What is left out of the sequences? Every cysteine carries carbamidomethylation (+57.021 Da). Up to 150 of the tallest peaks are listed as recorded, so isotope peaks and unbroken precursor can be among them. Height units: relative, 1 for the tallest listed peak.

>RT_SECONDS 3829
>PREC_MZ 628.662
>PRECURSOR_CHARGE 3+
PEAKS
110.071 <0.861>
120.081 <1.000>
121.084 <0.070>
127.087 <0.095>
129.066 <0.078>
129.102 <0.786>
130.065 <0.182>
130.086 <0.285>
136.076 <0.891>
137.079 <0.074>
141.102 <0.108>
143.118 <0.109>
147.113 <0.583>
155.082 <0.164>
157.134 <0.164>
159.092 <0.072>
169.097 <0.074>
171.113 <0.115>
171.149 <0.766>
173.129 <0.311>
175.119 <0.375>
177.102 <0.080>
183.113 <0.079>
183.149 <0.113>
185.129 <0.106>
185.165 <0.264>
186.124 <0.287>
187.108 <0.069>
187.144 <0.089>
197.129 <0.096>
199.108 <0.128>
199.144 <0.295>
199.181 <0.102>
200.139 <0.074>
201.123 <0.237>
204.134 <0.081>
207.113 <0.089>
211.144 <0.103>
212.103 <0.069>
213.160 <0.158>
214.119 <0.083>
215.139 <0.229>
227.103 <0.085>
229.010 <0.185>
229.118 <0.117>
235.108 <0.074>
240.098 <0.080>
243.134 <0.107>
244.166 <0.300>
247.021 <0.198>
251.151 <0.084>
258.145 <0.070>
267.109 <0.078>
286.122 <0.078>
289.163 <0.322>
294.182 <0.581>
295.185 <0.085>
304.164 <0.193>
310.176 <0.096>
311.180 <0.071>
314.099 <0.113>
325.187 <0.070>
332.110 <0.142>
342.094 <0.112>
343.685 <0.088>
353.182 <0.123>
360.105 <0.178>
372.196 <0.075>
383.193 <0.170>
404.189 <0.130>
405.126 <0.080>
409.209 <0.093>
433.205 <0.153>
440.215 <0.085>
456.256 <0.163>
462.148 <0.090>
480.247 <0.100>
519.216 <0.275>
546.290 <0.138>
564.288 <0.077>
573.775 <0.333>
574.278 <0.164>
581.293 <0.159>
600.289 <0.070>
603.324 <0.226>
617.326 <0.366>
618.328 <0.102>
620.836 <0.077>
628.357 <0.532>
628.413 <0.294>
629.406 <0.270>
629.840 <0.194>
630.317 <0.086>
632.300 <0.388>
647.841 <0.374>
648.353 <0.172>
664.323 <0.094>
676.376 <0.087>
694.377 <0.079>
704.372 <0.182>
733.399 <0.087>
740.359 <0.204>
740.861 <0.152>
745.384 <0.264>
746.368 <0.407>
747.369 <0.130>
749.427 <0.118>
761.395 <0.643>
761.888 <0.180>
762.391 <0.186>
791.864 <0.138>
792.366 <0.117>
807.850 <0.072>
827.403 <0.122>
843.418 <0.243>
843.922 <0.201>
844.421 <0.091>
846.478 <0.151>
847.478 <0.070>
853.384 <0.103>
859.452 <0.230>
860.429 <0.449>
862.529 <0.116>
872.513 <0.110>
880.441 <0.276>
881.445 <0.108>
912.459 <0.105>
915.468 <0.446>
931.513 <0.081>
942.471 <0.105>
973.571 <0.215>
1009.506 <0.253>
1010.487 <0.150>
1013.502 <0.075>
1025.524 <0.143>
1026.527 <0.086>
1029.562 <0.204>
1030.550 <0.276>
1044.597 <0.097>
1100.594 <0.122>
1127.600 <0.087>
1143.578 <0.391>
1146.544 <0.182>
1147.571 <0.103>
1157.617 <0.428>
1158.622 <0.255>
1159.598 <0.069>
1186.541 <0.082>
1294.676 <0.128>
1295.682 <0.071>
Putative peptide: VVYPMHGAGIIEAIEER
Confidence: firm
Modified residues: none
Molecular formula: C84H134N22O25S
Calculated mass: 1882.9611 Da
Share of listed intensity explained: 26%
Bond coverage: 12 of 16
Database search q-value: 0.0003
Neutral mass: 1882.964 Da
Labelled peaks: imm(H) (110.07) | imm(Y) (136.08) | imm(Y) isotope (137.08) | a2 (171.15) | y1 (175.12) | b2 (199.14) | y2 (304.16) | y3 (433.21) | y4 (546.29) | y5 (617.33) | y5 isotope (618.33) | y12++ (647.84) | y6 (746.37) | y6 isotope (747.37) | y15++ (843.42) | y15++ isotope (843.92) | y15++ 2nd isotope (844.42) | y7 (859.45) | b10 (1025.52) | b10 isotope (1026.53) | y9 (1029.56) | y10 (1100.59) | y11 (1157.62) | y11 isotope (1158.62) | y12 (1294.68) | y12 isotope (1295.68)

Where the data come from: Enzyme used for proteolysis: trypsin. Setup: Orbitrap Exploris 480, HCD.